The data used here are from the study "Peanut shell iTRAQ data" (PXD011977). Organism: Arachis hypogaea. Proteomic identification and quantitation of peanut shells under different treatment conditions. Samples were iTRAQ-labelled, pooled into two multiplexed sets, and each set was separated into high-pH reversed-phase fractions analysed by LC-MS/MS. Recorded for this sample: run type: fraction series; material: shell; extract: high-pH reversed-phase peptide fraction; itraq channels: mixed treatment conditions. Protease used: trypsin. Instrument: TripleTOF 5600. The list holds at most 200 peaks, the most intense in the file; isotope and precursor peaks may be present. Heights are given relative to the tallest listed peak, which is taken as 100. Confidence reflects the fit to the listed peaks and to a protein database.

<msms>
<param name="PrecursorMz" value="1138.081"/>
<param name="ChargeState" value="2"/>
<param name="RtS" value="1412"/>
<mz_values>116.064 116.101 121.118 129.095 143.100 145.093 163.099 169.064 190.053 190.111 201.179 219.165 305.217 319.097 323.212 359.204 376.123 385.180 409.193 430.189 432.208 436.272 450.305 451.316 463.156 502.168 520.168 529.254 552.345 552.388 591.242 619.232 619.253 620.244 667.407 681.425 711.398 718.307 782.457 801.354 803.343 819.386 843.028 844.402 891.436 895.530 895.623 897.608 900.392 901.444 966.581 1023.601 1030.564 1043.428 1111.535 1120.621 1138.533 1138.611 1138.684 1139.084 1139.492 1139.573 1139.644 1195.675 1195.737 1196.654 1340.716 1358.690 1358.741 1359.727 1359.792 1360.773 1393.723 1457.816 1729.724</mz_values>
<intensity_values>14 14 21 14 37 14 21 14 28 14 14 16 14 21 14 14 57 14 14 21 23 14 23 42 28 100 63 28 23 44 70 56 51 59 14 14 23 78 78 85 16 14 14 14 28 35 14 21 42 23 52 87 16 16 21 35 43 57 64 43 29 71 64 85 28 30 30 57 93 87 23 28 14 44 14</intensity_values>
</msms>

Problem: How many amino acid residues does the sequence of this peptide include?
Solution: The peptide has 19 residues.

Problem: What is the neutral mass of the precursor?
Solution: In daltons, 2274.147, from (m/z − 1.00728) × 2.

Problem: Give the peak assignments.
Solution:
451.316: y1+ +K[iTRAQ8plex]
782.457: y4+ +TET
895.530: y5+ +I
966.581: y6+ +A
1023.601: y7+ +G
190.053: b1+ +[Acetyl]-M[Oxidation]
319.097: b2+ +E
376.123: b3+ +G
463.156: b4+ +S
520.168: b5+ +G
619.232: b6+ +V
718.307: b7+ +V
1120.621: y8-NH3+
1340.716: y10-NH3+
502.168: b5-H2O+
801.354: b8-H2O+
591.242: a6+
116.101: reporter
121.118: reporter

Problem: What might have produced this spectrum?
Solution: [Acetyl]-M[Oxidation]EGSGVVTVYGNGAITETK[iTRAQ8plex]
P(correct): 99%

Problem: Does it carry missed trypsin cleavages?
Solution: No missed sites.

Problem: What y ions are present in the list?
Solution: y1, y4, y5, y6 and y7.

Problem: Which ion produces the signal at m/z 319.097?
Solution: At m/z 319.097: b2+, corresponding to the first 2 residues (ME), charge 1+.

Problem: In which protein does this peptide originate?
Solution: pyridoxal 5'-phosphate synthase (glutamine hydrolyzing) (Ahy_A10g051260, A0A444WX78), residues 1 to 19.